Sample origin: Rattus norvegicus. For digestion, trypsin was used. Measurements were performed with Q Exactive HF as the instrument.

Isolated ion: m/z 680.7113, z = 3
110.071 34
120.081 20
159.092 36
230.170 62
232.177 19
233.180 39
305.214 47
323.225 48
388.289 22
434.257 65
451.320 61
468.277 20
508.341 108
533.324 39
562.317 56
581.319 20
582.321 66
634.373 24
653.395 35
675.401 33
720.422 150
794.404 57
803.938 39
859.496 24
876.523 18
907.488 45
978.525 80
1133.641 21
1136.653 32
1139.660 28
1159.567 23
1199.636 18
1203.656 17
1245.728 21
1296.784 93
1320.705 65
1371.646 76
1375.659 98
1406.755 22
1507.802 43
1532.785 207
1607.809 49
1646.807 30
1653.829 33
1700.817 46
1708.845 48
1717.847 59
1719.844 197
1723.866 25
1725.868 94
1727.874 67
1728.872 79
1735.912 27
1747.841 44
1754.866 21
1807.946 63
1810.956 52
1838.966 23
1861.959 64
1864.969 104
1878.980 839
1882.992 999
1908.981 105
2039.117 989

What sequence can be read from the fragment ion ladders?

A neutral mass of 2039.112 Da follows from the precursor at m/z 680.7113 with charge 3+.

y series, read from the C-terminus, beginning at water plus a proton (19.018):
y1 451.320: +432.302 = K(+304.21)
y2 508.341: +57.021 = G
y4 720.422: +212.081 = possibly D + P
y5 876.523: +156.101 = R
y7 1133.641: +257.118 = possibly A + W, or E + Q
y9 1406.755: +273.114 = possibly C(+57.02) + L/I, or S + W
y10 1507.802: +101.047 = T
Subtract the last y ion from the whole peptide (MH+): 532.32 = possibly D + L/I, or E + V, or M + P, after taking off the terminal +304.21

The b series is read from the N-terminus and starts from a proton (1.007):
b1 434.257: +433.250 = E with the terminal +304.21
b2 533.324: +99.067 = V
b3 634.373: +101.049 = T
b4 794.404: +160.031 = C(+57.02)
b5 907.488: +113.084 = L/I
b6 978.525: +71.037 = A
b8 1320.705: +342.180 = possibly R + W
b10 1532.785: +212.080 = possibly D + P
What is left from the last b ion to MH+ less water: 489.32 = possibly G + K(+304.21)

Across the two ladders, b 978.525 to the complement of y 876.523: 186.08 = W

So far the sequence reads (tmtpro)-EVTC(cam)LAWR[gap 212.080]GK(tmtpro), with masses in place of the unread parts. L stands for leucine or isoleucine, which have the same mass.

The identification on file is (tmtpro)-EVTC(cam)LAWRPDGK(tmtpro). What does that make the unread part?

212.080: PD, 212.080 by calculation
The whole peptide comes to 2039.112 Da, against 2039.112 measured.

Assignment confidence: 99%
Interpreted peaks:
b10 1532.785
y4 720.422
y2 508.341
b6 978.525
b8 1320.705
b1 434.257
y1 451.320
b4 794.404
intact tag 305.214
b5 907.488
y10 1507.802
y11++ 803.938
b2 533.324
immonium W 159.092
y5-NH3 859.496
b3 634.373
y9 1406.755
y7 1133.641
y5 876.523